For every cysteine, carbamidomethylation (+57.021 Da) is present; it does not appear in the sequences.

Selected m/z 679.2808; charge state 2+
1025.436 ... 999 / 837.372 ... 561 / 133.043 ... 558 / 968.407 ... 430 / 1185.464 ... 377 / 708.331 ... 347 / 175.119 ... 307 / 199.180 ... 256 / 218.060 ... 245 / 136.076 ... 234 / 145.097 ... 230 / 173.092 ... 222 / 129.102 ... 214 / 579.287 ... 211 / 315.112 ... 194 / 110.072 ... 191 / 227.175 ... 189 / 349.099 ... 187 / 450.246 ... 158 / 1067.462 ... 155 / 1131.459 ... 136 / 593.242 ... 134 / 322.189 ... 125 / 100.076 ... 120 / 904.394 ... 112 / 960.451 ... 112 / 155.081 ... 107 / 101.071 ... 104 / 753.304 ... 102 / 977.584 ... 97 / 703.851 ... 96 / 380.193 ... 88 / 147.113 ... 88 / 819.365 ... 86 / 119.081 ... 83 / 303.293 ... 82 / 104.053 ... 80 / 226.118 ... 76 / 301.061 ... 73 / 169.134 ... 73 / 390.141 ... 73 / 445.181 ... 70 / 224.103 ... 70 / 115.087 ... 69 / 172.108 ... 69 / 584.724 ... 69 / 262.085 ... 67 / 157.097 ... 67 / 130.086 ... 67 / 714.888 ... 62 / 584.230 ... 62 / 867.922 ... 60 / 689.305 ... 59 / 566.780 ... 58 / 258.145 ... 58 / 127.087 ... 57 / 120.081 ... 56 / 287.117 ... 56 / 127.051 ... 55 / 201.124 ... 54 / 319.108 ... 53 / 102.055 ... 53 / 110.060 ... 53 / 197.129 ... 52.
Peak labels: y(1) 175.119; y(2) 322.189; y(3) 450.246; y(4) 579.287; y(5) 708.331; y(6) 837.372; y(7) 968.407; y(8) 1025.436; y(9) 1185.464; y(9) 2+ 593.242; b(2) 173.092; b(4) 390.141; y(6)-H2O 819.365; y(9)-H2O 2+ 584.230; y(9)-NH3 2+ 584.724; b(2)-H2O 155.081; b(3)-H2O 315.112; a(2) 145.097; int CG 218.060; int TC 262.085; int TCG 319.108; int CGM 349.099; imm. Q 101.071; imm. E 102.055; imm. M 104.053; imm. F 120.081; imm. C(cam) 133.043
Proposed sequence: ATCGMEEEQFR
Posterior probability: 0.99
Mods: only the fixed ones
Chemical formula: C54H84N16O21S2
Intensity explained: 63%
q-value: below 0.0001
Protein match: Dedicator of cytokinesis protein 3 (DOCK3, Q8IZD9)
Taxon: Homo sapiens
Observed mass: 1356.547 Da

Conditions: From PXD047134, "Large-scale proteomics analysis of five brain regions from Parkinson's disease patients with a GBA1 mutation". Source species: Homo sapiens. Recorded for this sample: material: brain tissue; clinical group: idiopathic Parkinson's disease. The sample was digested using trypsin. Fragment spectra were generated by HCD and measured on Q Exactive HF.